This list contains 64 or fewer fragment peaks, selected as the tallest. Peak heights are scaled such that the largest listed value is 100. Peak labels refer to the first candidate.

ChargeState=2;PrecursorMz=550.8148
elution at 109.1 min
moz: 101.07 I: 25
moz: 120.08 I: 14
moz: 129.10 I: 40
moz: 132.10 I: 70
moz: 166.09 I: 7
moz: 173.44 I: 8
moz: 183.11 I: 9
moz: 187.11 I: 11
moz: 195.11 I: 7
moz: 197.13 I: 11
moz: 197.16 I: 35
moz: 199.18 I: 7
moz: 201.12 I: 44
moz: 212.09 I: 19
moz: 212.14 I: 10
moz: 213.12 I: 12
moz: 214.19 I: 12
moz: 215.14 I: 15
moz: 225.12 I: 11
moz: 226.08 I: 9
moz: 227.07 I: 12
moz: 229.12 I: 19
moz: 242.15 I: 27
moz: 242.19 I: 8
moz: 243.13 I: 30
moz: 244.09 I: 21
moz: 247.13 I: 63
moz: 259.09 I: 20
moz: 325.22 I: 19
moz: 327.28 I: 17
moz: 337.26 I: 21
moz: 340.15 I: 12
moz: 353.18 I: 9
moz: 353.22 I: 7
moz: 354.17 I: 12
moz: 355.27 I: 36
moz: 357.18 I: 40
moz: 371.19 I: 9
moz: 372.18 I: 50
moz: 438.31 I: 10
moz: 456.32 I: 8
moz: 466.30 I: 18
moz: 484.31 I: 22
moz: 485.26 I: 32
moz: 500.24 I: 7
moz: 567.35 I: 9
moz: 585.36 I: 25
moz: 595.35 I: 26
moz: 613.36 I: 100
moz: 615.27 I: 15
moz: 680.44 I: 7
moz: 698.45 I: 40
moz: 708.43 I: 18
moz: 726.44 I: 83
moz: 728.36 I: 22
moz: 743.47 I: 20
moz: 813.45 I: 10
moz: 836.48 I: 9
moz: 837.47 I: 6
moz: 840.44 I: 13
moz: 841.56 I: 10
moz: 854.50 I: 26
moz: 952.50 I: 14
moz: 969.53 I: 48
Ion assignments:
132.10  y1
247.13  y2
242.19  b2
355.27  b3
484.31  b4
613.36  b5
726.44  b6
854.50  b7
969.53  b8
229.12  y2-H2O
357.18  y3-H2O
337.26  b3-H2O
466.30  b4-H2O
595.35  b5-H2O
708.43  b6-H2O
836.48  b7-H2O
837.47  b7-NH3
952.50  b8-NH3
214.19  a2
327.28  a3
456.32  a4
585.36  a5
698.45  a6
215.14  int. IE-CO
225.12  int. IE-H2O
242.15  int. LQ
243.13  int. IE
244.09  int. QD
259.09  int. EE
353.18  int. ELQ-H2O
354.17  int. IEE-H2O
371.19  int. ELQ
372.18  int. IEE
485.26  int. IIEE
500.24  int. EELQ
Possible sequences: {"KIIEELQDL": "very high"}
Error: +2.3 ppm
Intensity explained: 69%
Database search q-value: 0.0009
Residues whose order the peaks leave open: K1-I2

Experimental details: Sample organism: Homo sapiens. There was no protease digestion in this experiment. Instrument of acquisition: Orbitrap Fusion.